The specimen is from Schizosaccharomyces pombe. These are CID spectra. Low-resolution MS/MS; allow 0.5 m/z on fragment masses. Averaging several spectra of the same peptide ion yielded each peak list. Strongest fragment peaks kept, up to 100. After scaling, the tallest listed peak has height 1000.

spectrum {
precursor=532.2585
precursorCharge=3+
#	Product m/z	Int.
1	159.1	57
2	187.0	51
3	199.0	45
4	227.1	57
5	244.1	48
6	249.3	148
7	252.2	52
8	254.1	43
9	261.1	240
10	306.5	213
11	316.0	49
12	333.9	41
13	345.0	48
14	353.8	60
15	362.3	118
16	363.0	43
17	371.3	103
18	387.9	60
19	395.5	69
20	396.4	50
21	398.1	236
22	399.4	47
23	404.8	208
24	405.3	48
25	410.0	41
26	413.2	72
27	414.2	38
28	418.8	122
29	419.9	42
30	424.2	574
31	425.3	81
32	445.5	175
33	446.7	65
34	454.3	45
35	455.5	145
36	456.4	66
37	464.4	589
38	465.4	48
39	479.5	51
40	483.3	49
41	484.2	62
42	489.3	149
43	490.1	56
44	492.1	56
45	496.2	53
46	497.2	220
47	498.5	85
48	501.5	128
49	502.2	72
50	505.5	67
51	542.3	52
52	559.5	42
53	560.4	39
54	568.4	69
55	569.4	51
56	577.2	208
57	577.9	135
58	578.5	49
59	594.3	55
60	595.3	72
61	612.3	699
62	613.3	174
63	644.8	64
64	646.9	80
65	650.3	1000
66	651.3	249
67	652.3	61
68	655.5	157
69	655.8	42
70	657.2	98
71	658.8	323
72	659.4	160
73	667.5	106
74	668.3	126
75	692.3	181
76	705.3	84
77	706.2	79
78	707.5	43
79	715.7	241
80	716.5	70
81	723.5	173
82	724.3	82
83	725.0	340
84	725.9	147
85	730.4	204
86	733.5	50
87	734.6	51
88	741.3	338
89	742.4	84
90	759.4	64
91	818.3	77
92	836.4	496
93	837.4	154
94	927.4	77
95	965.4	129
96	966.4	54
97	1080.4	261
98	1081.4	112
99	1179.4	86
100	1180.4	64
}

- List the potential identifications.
  EGVRPEWEDVHNK
Conf.: almost certain

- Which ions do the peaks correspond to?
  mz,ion
187.0,b2
244.1,y2-NH3
249.3,y4^2
261.1,y2
362.3,y6-H2O^2
371.3,y6^2
398.1,y3
418.8,b7-H2O^2
424.2,b4-H2O
425.3,b4-H2O isotope
445.5,b11^3
464.4,y7^2
489.3,y12^3
497.2,y4
577.2,y9^2
594.3,y5-H2O
612.3,y5
613.3,y5 isotope
650.3,b6-H2O
651.3,b6-H2O isotope
655.5,y10^2
658.8,b11-H2O^2
668.3,b6
705.3,y11^2
725.0,b12^2
733.5,y12^2
741.3,y6
742.4,y6 isotope
836.4,b7-H2O
837.4,b7-H2O isotope
927.4,y7
965.4,b8-H2O
1080.4,b9-H2O
1081.4,b9-H2O isotope

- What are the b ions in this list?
  b2, b6, b11 and b12.

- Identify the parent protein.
  Eukaryotic translation initiation factor 4E-1 (tif451, P78954), residues 98 to 110.

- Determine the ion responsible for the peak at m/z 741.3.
  m/z 741.3 is labelled y6, which refers to the last 6 residues (EDVHNK), charge 1+.